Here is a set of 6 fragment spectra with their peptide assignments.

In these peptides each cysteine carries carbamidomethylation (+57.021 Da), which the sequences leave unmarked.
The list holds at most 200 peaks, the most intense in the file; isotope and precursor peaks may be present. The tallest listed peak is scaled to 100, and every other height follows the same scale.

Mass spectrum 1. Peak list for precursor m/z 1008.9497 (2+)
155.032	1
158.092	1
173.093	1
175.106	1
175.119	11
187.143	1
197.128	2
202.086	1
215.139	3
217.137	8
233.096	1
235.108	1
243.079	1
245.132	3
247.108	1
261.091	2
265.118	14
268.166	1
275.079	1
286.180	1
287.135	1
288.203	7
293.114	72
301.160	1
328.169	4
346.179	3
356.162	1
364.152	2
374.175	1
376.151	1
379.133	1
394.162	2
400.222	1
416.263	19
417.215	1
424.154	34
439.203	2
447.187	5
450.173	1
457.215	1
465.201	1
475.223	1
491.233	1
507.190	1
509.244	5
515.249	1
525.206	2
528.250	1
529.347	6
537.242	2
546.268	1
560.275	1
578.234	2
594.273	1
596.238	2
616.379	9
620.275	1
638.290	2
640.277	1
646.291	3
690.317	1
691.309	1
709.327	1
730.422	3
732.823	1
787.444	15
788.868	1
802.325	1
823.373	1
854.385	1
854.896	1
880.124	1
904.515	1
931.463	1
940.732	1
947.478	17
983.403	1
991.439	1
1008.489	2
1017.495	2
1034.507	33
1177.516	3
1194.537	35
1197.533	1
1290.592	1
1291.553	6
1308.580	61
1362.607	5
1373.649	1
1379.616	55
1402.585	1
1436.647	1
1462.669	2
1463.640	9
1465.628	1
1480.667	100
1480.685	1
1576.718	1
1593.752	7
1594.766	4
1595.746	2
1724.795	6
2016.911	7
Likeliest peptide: YEMITANCSCGNSIQIR
How sure: secure, 99%
Monoisotopic mass: 2015.8863 Da
Precursor error: -0.7 ppm
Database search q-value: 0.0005
From protein: Large ribosomal subunit protein bL31 (rpmE, A0A0P8J8J7)
Taxon: Enterobacter cloacae
Neutral mass: 2015.885 Da
Peak identities: y1 = 175.119, y2 = 288.203, y3 = 416.263, y4 = 529.347, y5 = 616.379, y6 = 730.422, y7 = 787.444, y8 = 947.478, y9 = 1034.507, y10 = 1194.537, y11 = 1308.580, y12 = 1379.616, y12++ = 690.317, y13 = 1480.667, y14 = 1593.752, y15 = 1724.795, b2 = 293.114, b3 = 424.154, b4 = 537.242, b5 = 638.290, b6 = 709.327, b7 = 823.373, b8 = 983.403, y1-NH3 = 158.092, y9-NH3++ = 509.244, y10-NH3 = 1177.516, y11-NH3 = 1291.553, y13-H2O = 1462.669, y13-NH3 = 1463.640, y14-NH3 = 1576.718, y14-NH3++ = 788.868, y15-NH3++ = 854.385, b5-H2O = 620.275, b6-H2O = 691.309, a2 = 265.118, precursor = 2016.911, internal-TA = 173.093, internal-IT-CO = 187.143, internal-IT-H2O = 197.128, internal-IT = 215.139, internal-MI-CO = 217.137, internal-EM-CO = 233.096, internal-EM-H2O = 243.079, internal-MI = 245.132, internal-EM = 261.091, internal-NC = 275.079, internal-TAN = 287.135, internal-MIT-H2O = 328.169, internal-MIT = 346.179, internal-EMI-H2O = 356.162, internal-EMI = 374.175, internal-ITAN = 400.222, internal-MITA = 417.215, internal-EMIT = 475.223, y14 iso1 = 1594.766

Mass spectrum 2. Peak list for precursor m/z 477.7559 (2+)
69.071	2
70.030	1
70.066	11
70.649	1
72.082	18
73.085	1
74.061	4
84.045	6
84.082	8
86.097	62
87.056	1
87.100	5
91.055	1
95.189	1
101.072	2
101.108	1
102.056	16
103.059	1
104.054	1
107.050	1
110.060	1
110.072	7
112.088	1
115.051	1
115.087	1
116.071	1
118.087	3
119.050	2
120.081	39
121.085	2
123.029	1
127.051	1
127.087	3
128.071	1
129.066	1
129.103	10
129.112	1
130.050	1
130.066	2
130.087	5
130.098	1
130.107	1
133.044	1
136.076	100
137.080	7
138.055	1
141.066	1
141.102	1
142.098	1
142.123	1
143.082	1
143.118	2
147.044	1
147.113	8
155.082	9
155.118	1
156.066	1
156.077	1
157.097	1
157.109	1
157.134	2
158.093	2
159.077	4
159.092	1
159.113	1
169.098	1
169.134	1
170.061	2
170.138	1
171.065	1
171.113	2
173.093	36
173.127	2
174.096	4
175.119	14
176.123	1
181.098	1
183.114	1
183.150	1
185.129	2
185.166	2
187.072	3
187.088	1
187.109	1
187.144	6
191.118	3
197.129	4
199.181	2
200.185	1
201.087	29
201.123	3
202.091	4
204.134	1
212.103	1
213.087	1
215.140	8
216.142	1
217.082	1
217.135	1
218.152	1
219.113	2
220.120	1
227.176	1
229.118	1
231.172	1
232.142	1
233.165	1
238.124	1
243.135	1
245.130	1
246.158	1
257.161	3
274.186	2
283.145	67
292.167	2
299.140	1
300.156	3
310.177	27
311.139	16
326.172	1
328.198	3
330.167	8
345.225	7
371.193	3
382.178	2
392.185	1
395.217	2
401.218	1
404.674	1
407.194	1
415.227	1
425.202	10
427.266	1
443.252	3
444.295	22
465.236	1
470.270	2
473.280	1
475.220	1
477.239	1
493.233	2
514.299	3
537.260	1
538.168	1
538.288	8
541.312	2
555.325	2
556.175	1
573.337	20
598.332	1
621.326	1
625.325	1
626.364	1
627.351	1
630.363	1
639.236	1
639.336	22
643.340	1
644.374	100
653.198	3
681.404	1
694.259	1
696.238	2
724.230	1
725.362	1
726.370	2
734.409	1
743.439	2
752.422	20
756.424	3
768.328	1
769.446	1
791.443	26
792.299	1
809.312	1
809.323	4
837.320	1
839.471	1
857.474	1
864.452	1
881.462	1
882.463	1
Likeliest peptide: YFAEVAVR
How sure: secure, 99%
Monoisotopic mass: 953.4971 Da
Precursor error: +0.2 ppm
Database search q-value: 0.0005
Neutral mass: 953.497 Da
Peak identities: y1 = 175.119, y2 = 274.186, y3 = 345.225, y4 = 444.295, y5 = 573.337, y6 = 644.374, y7 = 791.443, b2 = 311.139, b3 = 382.178, y1-H2O = 157.109, y1-NH3 = 158.093, y2-NH3 = 257.161, y3-NH3 = 328.198, y4-NH3 = 427.266, y5-H2O = 555.325, y6-H2O = 626.364, y6-NH3 = 627.351, a2 = 283.145, internal-VA-CO = 143.118, internal-VA = 171.113, internal-AE-CO = 173.093, internal-FA-CO = 191.118, internal-AE = 201.087, internal-EV-CO = 201.123, internal-FA = 219.113, internal-EV = 229.118, internal-AEV = 300.156, internal-AEVA = 371.193, imm(V) = 72.082, imm(E-H2O) = 84.045, imm(E) = 102.056, imm(R-NH3) = 112.088, imm(F) = 120.081, imm(Y) = 136.076, imm(V) iso1 = 73.085, imm(E) iso1 = 103.059, imm(F) iso1 = 121.085, imm(Y) iso1 = 137.080, internal-AE-CO iso1 = 174.096, y1 iso1 = 176.123, internal-AE iso1 = 202.091

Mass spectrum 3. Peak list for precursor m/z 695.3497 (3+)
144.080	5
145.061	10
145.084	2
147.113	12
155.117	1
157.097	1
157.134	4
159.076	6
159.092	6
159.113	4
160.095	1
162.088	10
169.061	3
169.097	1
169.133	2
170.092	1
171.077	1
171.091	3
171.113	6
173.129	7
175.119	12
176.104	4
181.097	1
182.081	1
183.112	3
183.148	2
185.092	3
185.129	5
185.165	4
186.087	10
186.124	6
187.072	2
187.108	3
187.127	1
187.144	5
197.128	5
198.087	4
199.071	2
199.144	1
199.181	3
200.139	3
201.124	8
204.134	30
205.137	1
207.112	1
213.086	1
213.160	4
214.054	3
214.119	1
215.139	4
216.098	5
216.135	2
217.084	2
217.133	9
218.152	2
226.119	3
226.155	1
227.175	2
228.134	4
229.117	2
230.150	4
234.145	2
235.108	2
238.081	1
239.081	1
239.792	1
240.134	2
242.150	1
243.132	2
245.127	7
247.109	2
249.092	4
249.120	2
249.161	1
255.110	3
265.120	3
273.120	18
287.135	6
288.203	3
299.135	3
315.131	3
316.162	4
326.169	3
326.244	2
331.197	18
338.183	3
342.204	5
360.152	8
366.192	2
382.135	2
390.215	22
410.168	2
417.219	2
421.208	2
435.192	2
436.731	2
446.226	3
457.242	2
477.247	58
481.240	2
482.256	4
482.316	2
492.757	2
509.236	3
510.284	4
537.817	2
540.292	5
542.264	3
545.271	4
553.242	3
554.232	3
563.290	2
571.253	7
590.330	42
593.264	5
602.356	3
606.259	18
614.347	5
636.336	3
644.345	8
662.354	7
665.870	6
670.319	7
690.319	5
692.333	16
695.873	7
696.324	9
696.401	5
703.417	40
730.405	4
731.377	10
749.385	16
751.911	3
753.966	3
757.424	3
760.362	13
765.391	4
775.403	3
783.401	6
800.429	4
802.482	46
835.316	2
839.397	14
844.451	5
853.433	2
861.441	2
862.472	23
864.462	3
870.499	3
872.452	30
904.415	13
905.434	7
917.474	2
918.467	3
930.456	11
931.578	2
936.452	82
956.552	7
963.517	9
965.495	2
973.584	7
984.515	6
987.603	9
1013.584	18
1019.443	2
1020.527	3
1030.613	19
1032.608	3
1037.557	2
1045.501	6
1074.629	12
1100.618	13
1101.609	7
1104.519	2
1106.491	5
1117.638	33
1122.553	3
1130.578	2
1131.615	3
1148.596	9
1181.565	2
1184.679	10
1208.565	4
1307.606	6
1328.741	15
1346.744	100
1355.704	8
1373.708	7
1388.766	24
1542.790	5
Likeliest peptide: KFTGEVSLTGQPFVM[Oxidation]DPSK
How sure: secure, 99%
Monoisotopic mass: 2083.0296 Da
Precursor error: -1.1 ppm
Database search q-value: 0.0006
From protein: Elongation factor Ts (tsf, A0ABD0BS32)
Taxon: Enterobacter cloacae
Neutral mass: 2083.027 Da
Peak identities: y1 = 147.113, y2 = 234.145, y3 = 331.197, y4 = 446.226, y5 = 593.264, y6 = 692.333, y7 = 839.397, y8 = 936.452, b5 = 563.290, b6 = 662.354, b7 = 749.385, b8 = 862.472, b9 = 963.517, b9++ = 482.256, b10 = 1020.527, b11 = 1148.596, y2-H2O = 216.135, y3-H2O++ = 157.097, y7-CH4SO = 775.403, y8-CH4SO = 872.452, y10-NH3 = 1104.519, b4-NH3 = 417.219, b5-H2O = 545.271, b6-H2O = 644.345, b7-H2O = 731.377, b7-H2O++ = 366.192, b8-H2O = 844.451, b11-H2O = 1130.578, internal-TGQ = 287.135, internal-PFVM[Oxidation]D = 606.259

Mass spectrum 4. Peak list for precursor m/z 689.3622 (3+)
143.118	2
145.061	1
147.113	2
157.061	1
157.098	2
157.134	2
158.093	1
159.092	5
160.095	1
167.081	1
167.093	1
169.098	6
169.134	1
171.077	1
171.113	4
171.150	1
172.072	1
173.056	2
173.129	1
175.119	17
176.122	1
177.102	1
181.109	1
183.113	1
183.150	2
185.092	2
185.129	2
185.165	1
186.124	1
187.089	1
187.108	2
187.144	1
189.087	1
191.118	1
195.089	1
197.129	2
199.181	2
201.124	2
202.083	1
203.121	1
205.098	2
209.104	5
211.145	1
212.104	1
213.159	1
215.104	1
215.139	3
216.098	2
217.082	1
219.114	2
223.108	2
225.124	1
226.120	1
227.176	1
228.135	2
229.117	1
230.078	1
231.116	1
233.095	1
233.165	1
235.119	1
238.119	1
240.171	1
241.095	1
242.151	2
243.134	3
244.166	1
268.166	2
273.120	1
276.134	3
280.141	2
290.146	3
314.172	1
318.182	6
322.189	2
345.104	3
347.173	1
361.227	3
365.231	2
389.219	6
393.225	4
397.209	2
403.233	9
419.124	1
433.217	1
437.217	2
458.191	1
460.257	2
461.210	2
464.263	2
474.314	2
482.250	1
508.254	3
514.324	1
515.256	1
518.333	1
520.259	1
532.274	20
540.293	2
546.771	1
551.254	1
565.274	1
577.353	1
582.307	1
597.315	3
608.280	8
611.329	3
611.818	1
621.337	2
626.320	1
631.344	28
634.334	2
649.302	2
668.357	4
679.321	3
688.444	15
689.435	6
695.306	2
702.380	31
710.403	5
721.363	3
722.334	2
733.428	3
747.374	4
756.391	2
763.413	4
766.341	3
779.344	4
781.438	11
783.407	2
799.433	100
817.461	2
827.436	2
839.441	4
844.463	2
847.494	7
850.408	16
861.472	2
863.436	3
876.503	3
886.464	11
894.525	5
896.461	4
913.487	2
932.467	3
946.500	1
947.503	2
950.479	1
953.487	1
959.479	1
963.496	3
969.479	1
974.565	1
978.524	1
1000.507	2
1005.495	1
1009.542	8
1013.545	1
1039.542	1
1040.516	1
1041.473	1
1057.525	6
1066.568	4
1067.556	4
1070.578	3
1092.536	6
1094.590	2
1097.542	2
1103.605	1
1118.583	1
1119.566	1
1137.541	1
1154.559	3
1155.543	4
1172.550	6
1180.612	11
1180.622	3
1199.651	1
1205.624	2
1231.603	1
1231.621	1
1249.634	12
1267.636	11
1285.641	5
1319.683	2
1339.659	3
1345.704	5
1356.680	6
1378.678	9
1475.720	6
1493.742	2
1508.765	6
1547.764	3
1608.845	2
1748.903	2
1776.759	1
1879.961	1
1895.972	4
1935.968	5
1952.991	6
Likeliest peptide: LGFAIAHALDGNSPAVELDR
How sure: secure, 99%
Monoisotopic mass: 2065.0593 Da
Precursor error: +2.7 ppm
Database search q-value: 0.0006
From protein: NADH-quinone oxidoreductase (nuoG, A0A7H8UEN2)
Taxon: Enterobacter cloacae
Neutral mass: 2065.065 Da
Peak identities: y1 = 175.119, y2 = 290.146, y3 = 403.233, y4 = 532.274, y5 = 631.344, y6 = 702.380, y7 = 799.433, y8 = 886.464, y9 = 1000.507, y10 = 1057.525, y11 = 1172.550, y12 = 1285.641, y13 = 1356.680, y14 = 1493.742, y14++ = 747.374, y16++ = 839.441, y17 = 1748.903, y18 = 1895.972, y19 = 1952.991, b2 = 171.113, b3 = 318.182, b4 = 389.219, b7 = 710.403, b8 = 781.438, b9 = 894.525, b10 = 1009.542, b11 = 1066.568, b12 = 1180.612, b13 = 1267.636, b13++ = 634.334, y1-NH3 = 158.093, y2-NH3 = 273.120, y10-H2O++ = 520.259, y13-NH3 = 1339.659, y14-H2O = 1475.720, y15-NH3 = 1547.764, y19-NH3 = 1935.968, b9-H2O = 876.503, b13-H2O = 1249.634, a2 = 143.118, internal-DG-CO = 145.061, internal-SP-CO = 157.098, internal-AI-CO = 157.134, internal-SP-H2O = 167.081, internal-PA = 169.098, internal-GN = 172.072, internal-DG = 173.056, internal-GF-CO = 177.102, internal-AH-CO = 181.109, internal-SP = 185.092, internal-AI = 185.129, internal-FA-CO = 191.118, internal-LD-CO = 201.124, internal-NS = 202.083, internal-GF = 205.098, internal-AH = 209.104, internal-EL-CO = 215.139, internal-FA = 219.114, internal-EL-H2O = 225.124, internal-LD = 229.117, internal-EL = 243.134, internal-PAV = 268.166, internal-GFA = 276.134, internal-AHA = 280.141, internal-IAH = 322.189, internal-AIAH = 393.225, internal-PAVE = 397.209, internal-HALD = 437.217, y1 iso1 = 176.122

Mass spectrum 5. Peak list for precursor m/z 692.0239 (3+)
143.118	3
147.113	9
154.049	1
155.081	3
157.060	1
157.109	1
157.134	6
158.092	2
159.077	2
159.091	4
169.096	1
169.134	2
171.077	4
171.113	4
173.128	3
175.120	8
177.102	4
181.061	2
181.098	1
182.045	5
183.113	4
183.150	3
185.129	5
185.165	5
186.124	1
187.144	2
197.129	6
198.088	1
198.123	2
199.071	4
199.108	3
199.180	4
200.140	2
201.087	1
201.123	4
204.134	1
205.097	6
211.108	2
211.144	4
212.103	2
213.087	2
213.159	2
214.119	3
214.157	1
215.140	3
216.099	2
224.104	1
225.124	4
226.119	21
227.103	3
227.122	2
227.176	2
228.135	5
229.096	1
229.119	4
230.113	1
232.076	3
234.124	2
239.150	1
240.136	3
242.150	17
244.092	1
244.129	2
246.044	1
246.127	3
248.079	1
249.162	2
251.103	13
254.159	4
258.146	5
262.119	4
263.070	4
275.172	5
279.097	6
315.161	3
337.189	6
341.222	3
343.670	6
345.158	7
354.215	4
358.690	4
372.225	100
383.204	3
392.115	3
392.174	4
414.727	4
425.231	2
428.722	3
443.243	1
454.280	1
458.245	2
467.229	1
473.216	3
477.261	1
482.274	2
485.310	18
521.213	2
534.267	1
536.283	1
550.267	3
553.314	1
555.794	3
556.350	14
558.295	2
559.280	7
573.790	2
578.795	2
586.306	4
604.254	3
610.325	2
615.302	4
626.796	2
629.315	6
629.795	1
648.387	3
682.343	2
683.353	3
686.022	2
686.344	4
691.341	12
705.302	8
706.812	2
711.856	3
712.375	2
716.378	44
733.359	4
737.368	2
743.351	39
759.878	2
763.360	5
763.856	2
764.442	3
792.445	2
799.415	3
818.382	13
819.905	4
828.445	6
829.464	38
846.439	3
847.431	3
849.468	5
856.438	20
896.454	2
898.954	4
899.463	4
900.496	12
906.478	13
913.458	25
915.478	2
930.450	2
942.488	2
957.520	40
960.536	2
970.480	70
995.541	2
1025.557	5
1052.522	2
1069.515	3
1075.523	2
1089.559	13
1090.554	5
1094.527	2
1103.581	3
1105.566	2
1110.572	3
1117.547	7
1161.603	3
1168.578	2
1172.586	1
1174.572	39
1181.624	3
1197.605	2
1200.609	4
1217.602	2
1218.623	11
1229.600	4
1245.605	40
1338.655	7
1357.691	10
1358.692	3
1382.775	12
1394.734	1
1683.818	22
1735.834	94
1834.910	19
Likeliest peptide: RPEVM[Oxidation]GGLGGFGALCALPQK
How sure: secure, 99%
Monoisotopic mass: 2073.0500 Da
Precursor error: -0.0 ppm
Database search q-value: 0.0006
Neutral mass: 2073.050 Da
Peak identities: y1 = 147.113, y2 = 275.172, y3 = 372.225, y4 = 485.310, y5 = 556.350, y6 = 716.378, y6++ = 358.690, y7 = 829.464, y8 = 900.496, y9 = 957.520, y11 = 1161.603, y12 = 1218.623, y17++ = 846.439, b2 = 254.159, b3 = 383.204, b4 = 482.274, b5 = 629.315, b5++ = 315.161, b6++ = 343.670, b7 = 743.351, b8 = 856.438, b8++ = 428.722, b9 = 913.458, b10 = 970.480, b11 = 1117.547, b11++ = 559.280, b12 = 1174.572, b13 = 1245.605, y2-NH3 = 258.146, y3-H2O = 354.215, b10-CH4SO = 906.478, b11-H2O++ = 550.267, b12-CH4SO = 1110.572, a4 = 454.280, a8 = 828.445, a10 = 942.488, a11 = 1089.559, precursor-H2O+++ = 686.022, precursor-NH3+++ = 686.344, internal-GL-CO = 143.118, internal-AL-CO = 157.134, internal-GL = 171.113, internal-GF-CO = 177.102, internal-LP-CO = 183.150, internal-AL = 185.129, internal-PQ-CO = 198.123, internal-PE-CO = 199.108, internal-EV-CO = 201.123, internal-GF = 205.097, internal-EV-H2O = 211.108, internal-LP = 211.144, internal-PQ = 226.119, internal-PE = 227.103, internal-GGL = 228.135, internal-EV = 229.119, internal-CA = 232.076, internal-GAL = 242.150, internal-GGF = 262.119, internal-ALC = 345.158, internal-LCAL = 458.245, internal-PQ iso1 = 227.122, a11 iso1 = 1090.554

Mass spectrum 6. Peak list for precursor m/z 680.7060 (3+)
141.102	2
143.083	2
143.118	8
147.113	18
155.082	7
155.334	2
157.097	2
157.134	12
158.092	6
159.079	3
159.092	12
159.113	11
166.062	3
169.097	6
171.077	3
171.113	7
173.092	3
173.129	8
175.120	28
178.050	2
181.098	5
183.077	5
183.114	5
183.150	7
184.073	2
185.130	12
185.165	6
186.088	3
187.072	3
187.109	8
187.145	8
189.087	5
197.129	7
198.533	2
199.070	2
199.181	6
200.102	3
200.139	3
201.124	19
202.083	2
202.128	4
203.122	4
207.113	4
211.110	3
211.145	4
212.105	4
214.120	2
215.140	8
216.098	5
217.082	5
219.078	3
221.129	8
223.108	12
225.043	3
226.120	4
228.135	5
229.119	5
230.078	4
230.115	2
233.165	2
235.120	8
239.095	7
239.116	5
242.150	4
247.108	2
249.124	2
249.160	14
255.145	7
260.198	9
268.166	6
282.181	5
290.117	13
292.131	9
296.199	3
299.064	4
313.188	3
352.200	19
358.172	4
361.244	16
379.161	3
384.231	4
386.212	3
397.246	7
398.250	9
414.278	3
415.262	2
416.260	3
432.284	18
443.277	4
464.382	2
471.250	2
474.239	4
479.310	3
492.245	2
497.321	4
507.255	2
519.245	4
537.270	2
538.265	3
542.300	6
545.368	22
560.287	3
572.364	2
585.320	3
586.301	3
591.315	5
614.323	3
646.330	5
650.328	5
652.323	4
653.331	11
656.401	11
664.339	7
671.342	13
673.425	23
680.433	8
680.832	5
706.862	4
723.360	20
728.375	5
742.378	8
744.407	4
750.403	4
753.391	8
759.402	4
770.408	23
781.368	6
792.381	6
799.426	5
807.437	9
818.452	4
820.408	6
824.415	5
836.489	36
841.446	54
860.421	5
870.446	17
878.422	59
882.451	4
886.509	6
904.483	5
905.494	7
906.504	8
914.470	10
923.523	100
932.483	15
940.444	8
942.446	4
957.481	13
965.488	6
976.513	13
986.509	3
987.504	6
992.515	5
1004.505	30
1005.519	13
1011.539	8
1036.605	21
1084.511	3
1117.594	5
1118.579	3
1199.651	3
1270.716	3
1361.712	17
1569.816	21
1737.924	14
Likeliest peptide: LADNKEVAYLSYQLATIK
How sure: secure, 99%
Monoisotopic mass: 2039.0939 Da
Precursor error: +1.1 ppm
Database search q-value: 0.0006
From protein: DNA polymerase I (polA, A0A7H8UB50)
Taxon: Enterobacter cloacae
Neutral mass: 2039.096 Da
Peak identities: y1 = 147.113, y2 = 260.198, y3 = 361.244, y4 = 432.284, y5 = 545.368, y6 = 673.425, y7 = 836.489, y8 = 923.523, y9 = 1036.605, y11 = 1270.716, b2 = 185.130, b5 = 542.300, b6 = 671.342, b7 = 770.408, b8 = 841.446, b9 = 1004.505, b10 = 1117.594, y4-H2O = 414.278, y4-NH3 = 415.262, y6-NH3 = 656.401, y8-NH3 = 906.504, b6-H2O = 653.331, b7-NH3 = 753.391, b8-NH3 = 824.415, b9-H2O = 986.509, b16-NH3++ = 882.451, a2 = 157.134, a9 = 976.513, internal-VA-CO = 143.118, internal-AT-H2O = 155.082, internal-AD-CO = 159.079, internal-VA = 171.113, internal-AT = 173.092, internal-LS-CO = 173.129, internal-LS-H2O = 183.114, internal-AD = 187.072, internal-TI-CO = 187.145, internal-TI-H2O = 197.129, internal-LS = 201.124, internal-DN-CO = 202.083, internal-EV-H2O = 211.110, internal-TI = 215.140, internal-EV = 229.119, internal-DN = 230.078, internal-QL = 242.150, internal-YQ = 292.131, internal-QLA = 313.188, internal-DNK = 358.172, internal-SYQ = 379.161, internal-LSYQ = 492.245, internal-LS iso1 = 202.128

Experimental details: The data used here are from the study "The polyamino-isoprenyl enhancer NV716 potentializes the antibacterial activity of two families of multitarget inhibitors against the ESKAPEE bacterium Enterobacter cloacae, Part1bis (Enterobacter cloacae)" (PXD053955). Origin (species): Enterobacter cloacae. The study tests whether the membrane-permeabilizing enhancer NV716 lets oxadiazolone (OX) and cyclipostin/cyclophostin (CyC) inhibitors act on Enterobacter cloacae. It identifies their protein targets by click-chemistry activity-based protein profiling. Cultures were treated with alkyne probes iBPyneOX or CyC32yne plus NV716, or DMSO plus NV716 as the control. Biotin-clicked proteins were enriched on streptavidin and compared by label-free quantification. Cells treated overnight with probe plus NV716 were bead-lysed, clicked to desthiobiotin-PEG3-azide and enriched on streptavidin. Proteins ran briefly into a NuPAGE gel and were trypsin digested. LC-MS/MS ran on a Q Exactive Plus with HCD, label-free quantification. Proteolytic enzyme: trypsin. The experiment used Q Exactive Plus as its mass spectrometer. Processing: isotope clusters collapsed and converted to charge 1; other peaks left as measured.